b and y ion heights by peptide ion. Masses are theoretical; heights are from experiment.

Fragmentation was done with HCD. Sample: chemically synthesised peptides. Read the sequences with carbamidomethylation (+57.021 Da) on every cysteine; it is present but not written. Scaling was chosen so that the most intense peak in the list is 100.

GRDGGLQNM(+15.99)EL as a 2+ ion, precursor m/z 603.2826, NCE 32
132.1019 Th, 11.00 y1
214.1299 Th, 5.00 b2
261.1445 Th, 5.00 y2
278.6455 Th, 2.00 b6++
329.1568 Th, 5.00 b3
342.6748 Th, 6.00 b7++
386.1783 Th, 5.00 b4
399.6963 Th, 26.00 b8++
408.1799 Th, 11.00 y3
443.1997 Th, 10.00 b5
473.2140 Th, 43.99 b9++
522.2228 Th, 9.00 y4
537.7353 Th, 5.00 b10++
556.2838 Th, 50.98 b6
650.2814 Th, 3.00 y5
684.3423 Th, 100.00 b7
798.3853 Th, 66.02 b8
945.4207 Th, 33.01 b9
1074.4633 Th, 13.00 b10

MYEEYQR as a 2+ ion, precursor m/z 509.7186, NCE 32
175.1190 Th, 11.00 y1
295.1111 Th, 10.00 b2
303.1775 Th, 4.00 y2
424.1537 Th, 3.00 b3
466.2408 Th, 18.01 y3
595.2834 Th, 32.01 y4
724.3260 Th, 100.00 y5
887.3893 Th, 58.01 y6

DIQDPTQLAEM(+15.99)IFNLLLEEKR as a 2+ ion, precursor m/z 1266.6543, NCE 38
175.1190 Th, 97.51 y1
229.1183 Th, 43.21 b2
303.2139 Th, 100.00 y2
357.1768 Th, 37.04 b3
432.2565 Th, 54.30 y3
472.2038 Th, 32.10 b4
561.2991 Th, 51.86 y4
674.3832 Th, 81.49 y5
787.4672 Th, 72.85 y6
798.3629 Th, 4.94 b7
900.5513 Th, 34.57 y7
911.4469 Th, 7.41 b8
982.4840 Th, 4.94 b9
1014.5942 Th, 49.39 y8
1161.6626 Th, 92.58 y9
1274.7467 Th, 53.08 y10
1621.8618 Th, 4.94 y13

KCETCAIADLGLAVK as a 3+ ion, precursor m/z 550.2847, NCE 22
147.1128 Th, 7.00 y1
246.1812 Th, 3.00 y2
300.7076 Th, 2.00 y6++
317.2183 Th, 5.00 y3
340.1306 Th, 8.00 b5++
358.2211 Th, 2.00 y7++
375.6491 Th, 36.01 b6++
393.7396 Th, 12.00 y8++
430.3024 Th, 4.00 y4
432.1911 Th, 32.01 b7++
450.2816 Th, 13.00 y9++
467.7097 Th, 16.00 b8++
485.8002 Th, 1.00 y10++
487.3239 Th, 38.99 y5
519.2231 Th, 2.00 b4
525.2231 Th, 11.00 b9++
581.7652 Th, 4.00 b10++
600.4079 Th, 18.99 y6
610.2759 Th, 4.00 b11++
666.8179 Th, 2.00 b12++
679.2538 Th, 14.00 b5
702.3365 Th, 4.00 b13++
715.4349 Th, 54.00 y7
750.2909 Th, 91.99 b6
751.8707 Th, 1.00 b14++
786.4720 Th, 100.00 y8
863.3750 Th, 21.00 b7
899.5560 Th, 13.00 y9
934.4121 Th, 2.00 b8
970.5931 Th, 3.00 y10
1049.4391 Th, 9.00 b9

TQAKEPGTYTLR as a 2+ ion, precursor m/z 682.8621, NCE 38
175.1190 Th, 12.00 y1
230.1135 Th, 38.99 b2
288.2030 Th, 3.00 y2
301.1506 Th, 12.00 b3
389.2507 Th, 2.00 y3
404.2216 Th, 2.00 y7++
429.2456 Th, 1.00 b4
552.3140 Th, 3.00 y4
558.2882 Th, 9.00 b5
653.3617 Th, 1.00 y5
710.3832 Th, 6.00 y6
807.4359 Th, 100.00 y7
936.4785 Th, 22.00 y8
1064.5735 Th, 12.00 y9
1135.6106 Th, 18.01 y10

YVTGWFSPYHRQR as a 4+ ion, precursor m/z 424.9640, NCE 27
175.1190 Th, 4.00 y1
263.1390 Th, 11.00 b2
286.1561 Th, 10.00 y6+++
298.6724 Th, 4.00 y4++
315.1667 Th, 2.00 y7+++
364.1867 Th, 5.00 b3
380.2041 Th, 9.00 y5++
421.2082 Th, 5.00 b4
428.7305 Th, 100.00 y6++
472.2465 Th, 89.01 y7++
545.7807 Th, 58.01 y8++
607.2875 Th, 4.00 b5
638.8203 Th, 9.00 y9++
667.3311 Th, 15.00 y10++
717.8549 Th, 4.00 y11++
754.3559 Th, 2.00 b6

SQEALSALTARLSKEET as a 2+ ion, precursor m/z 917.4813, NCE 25
216.0979 Th, 46.14 b2
345.1405 Th, 38.45 b3
416.1776 Th, 46.14 b4
506.2457 Th, 23.07 y4
529.2617 Th, 30.76 b5
593.2777 Th, 15.38 y5
616.2937 Th, 15.38 b6
687.3308 Th, 15.38 b7
706.3618 Th, 7.69 y6
728.9095 Th, 7.69 b14++
745.4147 Th, 15.38 y14++
793.4308 Th, 61.52 b15++
800.4149 Th, 7.69 b8
809.9360 Th, 23.07 y15++
857.9521 Th, 100.00 b16++
862.4629 Th, 15.38 y7
933.5000 Th, 23.07 y8
1034.5476 Th, 46.14 y9
1128.6007 Th, 15.38 b11
1147.6317 Th, 38.45 y10
1218.6688 Th, 30.76 y11
1241.6848 Th, 15.38 b12
1305.7009 Th, 76.90 y12
1328.7168 Th, 15.38 b13
1418.7849 Th, 23.07 y13
1489.8220 Th, 15.38 y14

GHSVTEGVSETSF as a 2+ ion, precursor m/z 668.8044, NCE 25
166.0863 Th, 45.00 y1
195.0876 Th, 10.00 b2
253.1183 Th, 100.00 y2
282.1197 Th, 5.00 b3
334.6536 Th, 1.00 b7++
354.1660 Th, 37.99 y3
381.1881 Th, 8.00 b4
384.1878 Th, 12.00 b8++
427.7038 Th, 7.00 b9++
482.2358 Th, 10.00 b5
483.2086 Th, 25.00 y4
492.2251 Th, 11.00 b10++
542.7489 Th, 25.00 b11++
570.2406 Th, 23.00 y5
586.2650 Th, 7.00 b12++
611.2784 Th, 17.00 b6
668.2998 Th, 18.99 b7
669.3090 Th, 21.00 y6
726.3304 Th, 4.00 y7
767.3682 Th, 91.02 b8
854.4003 Th, 22.00 b9
956.4207 Th, 3.00 y9
983.4429 Th, 37.99 b10
1084.4906 Th, 38.99 b11
1171.5226 Th, 10.00 b12

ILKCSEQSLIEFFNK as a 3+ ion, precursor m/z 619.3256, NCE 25
147.1128 Th, 10.61 y1
227.1754 Th, 31.81 b2
261.1557 Th, 15.15 y2
399.2133 Th, 21.22 y6++
408.2242 Th, 6.06 y3
430.2207 Th, 12.12 b7++
473.7368 Th, 18.18 b8++
530.2788 Th, 22.73 b9++
555.2925 Th, 45.46 y4
563.3006 Th, 4.54 y9++
586.8208 Th, 15.15 b10++
651.3421 Th, 10.61 b11++
684.3351 Th, 75.78 y5
731.3756 Th, 4.54 b6
797.4192 Th, 100.00 y6
798.4105 Th, 28.78 b13++
815.4007 Th, 71.19 y13++
859.4342 Th, 4.54 b7
871.9427 Th, 37.89 y14++
910.5033 Th, 19.70 y7
946.4662 Th, 16.66 b8
997.5353 Th, 24.24 y8
1059.5503 Th, 16.66 b9
1125.5939 Th, 4.54 y9

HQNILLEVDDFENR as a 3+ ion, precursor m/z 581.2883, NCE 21
175.1190 Th, 3.00 y1
247.1295 Th, 6.00 b4++
266.1248 Th, 1.00 b2
283.1401 Th, 2.00 y4++
289.1619 Th, 9.00 y2
303.6715 Th, 24.00 b5++
340.6536 Th, 2.00 y5++
360.2136 Th, 27.00 b6++
380.1677 Th, 3.00 b3
398.1670 Th, 4.00 y6++
418.2045 Th, 18.01 y3
424.7349 Th, 45.00 b7++
447.7012 Th, 26.00 y7++
474.2691 Th, 15.00 b8++
493.2518 Th, 34.01 b4
512.2225 Th, 6.00 y8++
565.2729 Th, 21.00 y4
568.7646 Th, 10.00 y9++
589.2960 Th, 1.00 b10++
606.3358 Th, 70.02 b5
625.3066 Th, 1.00 y10++
662.8303 Th, 2.00 b11++
680.2998 Th, 34.01 y5
719.4199 Th, 47.00 b6
795.3268 Th, 100.00 y6
848.4625 Th, 75.00 b7
894.3952 Th, 38.99 y7
947.5309 Th, 5.00 b8
1023.4378 Th, 24.00 y8
1136.5219 Th, 10.00 y9
1177.5848 Th, 3.00 b10

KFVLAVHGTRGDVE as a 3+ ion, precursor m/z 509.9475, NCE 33
148.0604 Th, 31.01 y1
276.1707 Th, 8.00 b2
375.2391 Th, 5.00 b3
398.2474 Th, 6.00 b7++
426.7581 Th, 2.00 b8++
435.7068 Th, 97.02 y8++
485.2411 Th, 21.00 y9++
520.7596 Th, 23.00 y10++
559.3602 Th, 14.00 b5
575.2784 Th, 2.00 y5
577.3016 Th, 60.99 y11++
626.8359 Th, 58.98 y12++
641.3568 Th, 14.00 b12++
658.4286 Th, 16.00 b6
676.3260 Th, 10.00 y6
690.8909 Th, 4.00 b13++
700.3701 Th, 66.99 y13++
733.3475 Th, 100.00 y7
870.4064 Th, 66.99 y8
969.4749 Th, 17.00 y9
1040.5120 Th, 18.01 y10
1153.5961 Th, 11.00 y11

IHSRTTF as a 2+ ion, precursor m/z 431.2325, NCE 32
166.0863 Th, 9.00 y1
251.1503 Th, 22.00 b2
267.1339 Th, 3.00 y2
348.6930 Th, 2.00 b6++
374.6905 Th, 99.02 y6++
524.2827 Th, 5.00 y4
611.3148 Th, 100.00 y5
748.3737 Th, 25.00 y6

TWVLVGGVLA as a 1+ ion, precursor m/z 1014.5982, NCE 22
288.1343 Th, 1.00 b2
387.2027 Th, 10.00 b3
500.2867 Th, 20.00 b4
515.3188 Th, 10.00 y6
599.3552 Th, 33.01 b5
628.4028 Th, 10.00 y7
656.3766 Th, 12.00 b6
713.3981 Th, 36.01 b7
727.4713 Th, 4.00 y8
812.4665 Th, 100.00 b8
925.5505 Th, 42.99 b9